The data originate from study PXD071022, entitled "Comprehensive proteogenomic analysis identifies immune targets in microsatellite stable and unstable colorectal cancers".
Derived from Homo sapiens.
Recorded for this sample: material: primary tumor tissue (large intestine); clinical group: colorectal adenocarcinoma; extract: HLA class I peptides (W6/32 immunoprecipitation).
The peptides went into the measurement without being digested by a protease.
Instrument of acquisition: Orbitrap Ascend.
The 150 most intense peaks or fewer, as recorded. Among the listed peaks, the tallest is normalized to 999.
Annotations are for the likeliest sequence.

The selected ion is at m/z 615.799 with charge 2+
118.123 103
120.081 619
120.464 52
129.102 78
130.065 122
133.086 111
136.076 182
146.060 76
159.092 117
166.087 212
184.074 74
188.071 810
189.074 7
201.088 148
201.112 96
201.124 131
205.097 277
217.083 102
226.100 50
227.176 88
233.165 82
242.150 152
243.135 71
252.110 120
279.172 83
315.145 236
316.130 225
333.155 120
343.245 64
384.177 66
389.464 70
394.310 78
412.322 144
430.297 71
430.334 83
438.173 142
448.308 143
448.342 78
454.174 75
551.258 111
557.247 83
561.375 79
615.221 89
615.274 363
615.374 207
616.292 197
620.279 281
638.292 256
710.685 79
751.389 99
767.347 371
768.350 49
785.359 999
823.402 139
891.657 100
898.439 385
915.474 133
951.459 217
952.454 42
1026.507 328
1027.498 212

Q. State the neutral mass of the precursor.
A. Neutral mass = 2 × (m/z − 1.00728) = 1229.583 Da.

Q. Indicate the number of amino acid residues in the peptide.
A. 10 amino acid residues.

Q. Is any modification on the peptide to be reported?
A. No modification to report.

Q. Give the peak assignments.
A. 205.097 [y1 +W], 333.155 [y2 +Q], 252.110 [b2 +HN], 438.173 [b4 +AD], 551.258 [b5 +L], 638.292 [b6 +S], 785.359 [b7 +F], 898.439 [b8 +L], 1026.507 [b9 +Q], 315.145 [y2-H2O], 316.130 [y2-NH3], 620.279 [b6-H2O], 767.347 [b7-H2O], 384.177 [b7-H2O++], 201.124 [internal LS], 242.150 [internal LQ], 120.081 [immonium F], 159.092 [immonium W], 768.350 [b7-H2O isotope]

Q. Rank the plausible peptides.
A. HNADLSFLQW (99%)

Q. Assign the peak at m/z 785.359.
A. Peak m/z 785.359 -> b7: the first 7 residues (HNADLSF), charge 1+.

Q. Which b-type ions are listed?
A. b2, b4, b5, b6, b7, b8 and b9.